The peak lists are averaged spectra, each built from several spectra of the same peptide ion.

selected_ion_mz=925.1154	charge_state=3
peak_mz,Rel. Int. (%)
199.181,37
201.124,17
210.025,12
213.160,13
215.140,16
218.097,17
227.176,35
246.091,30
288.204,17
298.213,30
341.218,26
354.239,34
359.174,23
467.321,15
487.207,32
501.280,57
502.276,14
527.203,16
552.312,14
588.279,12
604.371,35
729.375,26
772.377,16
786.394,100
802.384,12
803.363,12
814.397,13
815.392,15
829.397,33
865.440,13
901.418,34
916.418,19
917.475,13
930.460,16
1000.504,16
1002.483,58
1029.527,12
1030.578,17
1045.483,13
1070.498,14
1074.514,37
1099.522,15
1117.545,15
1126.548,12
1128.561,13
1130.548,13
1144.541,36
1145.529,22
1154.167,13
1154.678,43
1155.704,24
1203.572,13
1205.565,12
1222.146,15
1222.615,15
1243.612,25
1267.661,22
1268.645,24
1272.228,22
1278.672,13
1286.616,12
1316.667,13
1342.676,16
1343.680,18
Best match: NMITGAAQMD[+43.9898]GAILVVAATDGPMPQTR
How sure: probable, 90%
Not ruled out: -
Modifications: carboxylation on D10 | Theoretical neutral mass: 2772.3245 Da | Share of listed intensity explained: 39% | Backbone bonds with an ion: 11 of 26
Ion assignments:
y4 501.280
y6 729.375
y7 786.394
y8 901.418
y9 1002.483
y11 1144.541
y12 1243.612
y13 1342.676
b2 246.091
b3 359.174
b6 588.279
y11-H2O 1126.548
a2 218.097
internal-AIL 298.213
internal-VVAA 341.218
y4 M+1 502.276
y11 M+1 1145.529
y13 M+1 1343.680

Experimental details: The sample was prepared from Escherichia coli. Fragmentation technique: HCD.